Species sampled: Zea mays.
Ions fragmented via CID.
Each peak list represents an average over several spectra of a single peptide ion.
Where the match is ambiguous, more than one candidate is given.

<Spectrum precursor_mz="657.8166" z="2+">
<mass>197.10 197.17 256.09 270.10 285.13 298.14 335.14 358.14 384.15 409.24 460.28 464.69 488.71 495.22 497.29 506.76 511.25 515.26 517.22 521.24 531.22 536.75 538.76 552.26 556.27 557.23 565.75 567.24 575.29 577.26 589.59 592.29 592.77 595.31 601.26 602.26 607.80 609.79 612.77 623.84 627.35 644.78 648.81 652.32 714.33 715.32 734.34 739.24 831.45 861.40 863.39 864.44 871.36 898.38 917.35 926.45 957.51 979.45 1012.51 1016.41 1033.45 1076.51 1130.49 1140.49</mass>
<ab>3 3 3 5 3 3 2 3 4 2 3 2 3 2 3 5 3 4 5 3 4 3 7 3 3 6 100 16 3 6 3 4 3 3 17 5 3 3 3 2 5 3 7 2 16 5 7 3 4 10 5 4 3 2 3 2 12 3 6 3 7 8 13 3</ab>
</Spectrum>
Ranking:
1) IAPGDFHEIC[+57.0215]R: confident, 99%
Molecular formula: C57H87N17O17S; Matched intensity: 51%; Cleavages seen: 9 of 10; Residues whose order the peaks leave open: E8-I9
Annotation: internal PGD at 270.10; internal FH at 285.13; y2+ at 335.14; y7++ at 488.71; y8++ at 517.22; y9-NH3++ at 557.23; y9++ at 565.75; y4+ at 577.26; y10++ at 601.26; prec-H2O++ at 648.81; y5+ at 714.33; y5+ isotope at 715.32; y6+ at 861.40; y8-NH3+ at 1016.41; y9+ at 1130.49; b10+ at 1140.49